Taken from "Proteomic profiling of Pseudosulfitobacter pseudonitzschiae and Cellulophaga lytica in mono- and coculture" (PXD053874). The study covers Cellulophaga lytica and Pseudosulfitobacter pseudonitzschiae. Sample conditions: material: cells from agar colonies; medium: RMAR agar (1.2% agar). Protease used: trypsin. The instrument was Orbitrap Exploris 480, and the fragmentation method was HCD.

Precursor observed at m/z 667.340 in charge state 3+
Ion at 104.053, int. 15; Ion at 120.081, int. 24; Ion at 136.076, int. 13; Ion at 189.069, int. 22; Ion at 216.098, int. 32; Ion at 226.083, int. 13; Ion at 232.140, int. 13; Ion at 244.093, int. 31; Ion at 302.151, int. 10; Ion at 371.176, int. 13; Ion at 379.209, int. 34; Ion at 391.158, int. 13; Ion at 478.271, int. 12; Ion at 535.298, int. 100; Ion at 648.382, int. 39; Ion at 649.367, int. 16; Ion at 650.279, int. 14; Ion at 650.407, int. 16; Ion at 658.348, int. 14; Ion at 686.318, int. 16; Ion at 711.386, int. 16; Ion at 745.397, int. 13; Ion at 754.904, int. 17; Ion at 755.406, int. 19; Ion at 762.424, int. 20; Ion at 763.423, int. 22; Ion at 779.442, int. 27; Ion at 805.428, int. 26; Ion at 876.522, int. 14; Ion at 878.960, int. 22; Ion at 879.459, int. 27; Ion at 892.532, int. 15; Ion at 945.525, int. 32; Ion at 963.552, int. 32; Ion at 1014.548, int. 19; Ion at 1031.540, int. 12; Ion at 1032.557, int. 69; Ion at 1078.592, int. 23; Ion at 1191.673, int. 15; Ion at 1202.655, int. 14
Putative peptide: NEFTSTELDAIESFRIK, probability 99%
PTMs: none; Backbone bonds with an ion: 9 of 16; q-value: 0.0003; Organism: Cellulophaga lytica; Residues the ladder does not order: N1-E2, T6-E7, D9-A10, S13-K17
Explained peaks: immonium F at 120.081 | a(2) at 216.098 | b(2)-H2O at 226.083 | b(2) at 244.093 | b(3) at 391.158 | y(5) at 650.407 | y(12)++ at 711.386 | y(13)++ at 754.904 | y(13)++ iso1 at 755.406 | y(6)-NH3 at 762.424 | y(6) at 779.442 | y(14)++ at 805.428 | y(15)++ at 878.960 | y(15)++ iso1 at 879.459 | y(7) at 892.532 | y(9) at 1078.592 | y(10) at 1191.673